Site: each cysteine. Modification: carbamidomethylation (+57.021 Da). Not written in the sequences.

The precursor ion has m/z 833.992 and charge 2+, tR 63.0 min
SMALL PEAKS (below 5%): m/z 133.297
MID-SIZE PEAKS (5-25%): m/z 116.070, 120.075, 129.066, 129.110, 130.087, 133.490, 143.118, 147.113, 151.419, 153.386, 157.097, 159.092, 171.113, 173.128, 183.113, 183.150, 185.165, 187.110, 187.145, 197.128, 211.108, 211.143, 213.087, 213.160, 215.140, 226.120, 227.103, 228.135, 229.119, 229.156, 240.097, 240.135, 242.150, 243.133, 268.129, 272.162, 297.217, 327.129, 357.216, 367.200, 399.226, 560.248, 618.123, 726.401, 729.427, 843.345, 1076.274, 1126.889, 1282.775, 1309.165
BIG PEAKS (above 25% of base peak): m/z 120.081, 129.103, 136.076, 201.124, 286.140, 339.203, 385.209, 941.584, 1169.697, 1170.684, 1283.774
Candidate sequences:
* EVGVIDILVNNAGIIK, 90%
PTMs: none
Elemental formula: C75H131N19O23
Cleavages seen: 7 of 15
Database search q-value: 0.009
Order not shown by the fragments: E1-V2, D6-I7, L8-V9, N10-I15
Peak assignments: 147.11 = y1 +K | 729.43 = y7 | 941.58 = y9 +LV | 1169.70 = y11 +DI | 1282.78 = y12 +I | 229.12 = b2 +EV | 286.14 = b3 +G | 385.21 = b4 +V | 726.40 = b7 +IDI | 129.10 = y1-H2O | 130.09 = y1-NH3 | 211.11 = b2-H2O | 268.13 = b3-H2O | 367.20 = b4-H2O | 201.12 = a2 | 357.22 = a4 | 242.15 = int(AGI) | 1283.77 = y12 M+1

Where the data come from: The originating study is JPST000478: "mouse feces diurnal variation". Experimental condition: organism: Mus musculus; material: feces. Digestion: trypsin. The instrument used was Q Exactive.